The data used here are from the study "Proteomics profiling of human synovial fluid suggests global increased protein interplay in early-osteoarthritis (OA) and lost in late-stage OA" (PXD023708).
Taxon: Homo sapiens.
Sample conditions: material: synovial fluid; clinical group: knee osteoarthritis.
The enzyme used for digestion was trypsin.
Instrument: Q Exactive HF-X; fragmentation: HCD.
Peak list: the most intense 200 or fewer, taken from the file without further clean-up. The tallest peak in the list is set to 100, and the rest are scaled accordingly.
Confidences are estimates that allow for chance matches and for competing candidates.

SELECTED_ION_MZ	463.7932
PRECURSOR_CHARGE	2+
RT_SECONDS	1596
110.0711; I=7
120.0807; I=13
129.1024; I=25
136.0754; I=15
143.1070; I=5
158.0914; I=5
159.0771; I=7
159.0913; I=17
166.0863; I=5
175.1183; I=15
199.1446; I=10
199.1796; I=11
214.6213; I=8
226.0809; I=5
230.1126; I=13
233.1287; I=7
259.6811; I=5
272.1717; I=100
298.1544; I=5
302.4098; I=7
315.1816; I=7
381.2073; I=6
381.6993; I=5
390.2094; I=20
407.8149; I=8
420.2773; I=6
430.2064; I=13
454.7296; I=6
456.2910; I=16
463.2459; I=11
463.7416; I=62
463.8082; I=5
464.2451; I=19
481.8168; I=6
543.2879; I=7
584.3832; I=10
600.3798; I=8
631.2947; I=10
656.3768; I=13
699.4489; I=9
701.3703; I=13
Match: SAALKPALR - almost certain
Mods: none
Elemental formula: C41H75N13O11
Precursor error: +1.0 ppm
Share of listed intensity explained: 13%
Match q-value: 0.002
From protein: Apolipoprotein F (APOF, Q13790)
Measured neutral mass: 925.572 Da
Specificity: one end was not made by the enzyme
Order not shown by the fragments: P6-L8
Annotated peaks:
175.12: y1
456.29: y4
584.38: y5
420.28: y8 2+
159.08: b2
230.11: b3
158.09: y1-NH3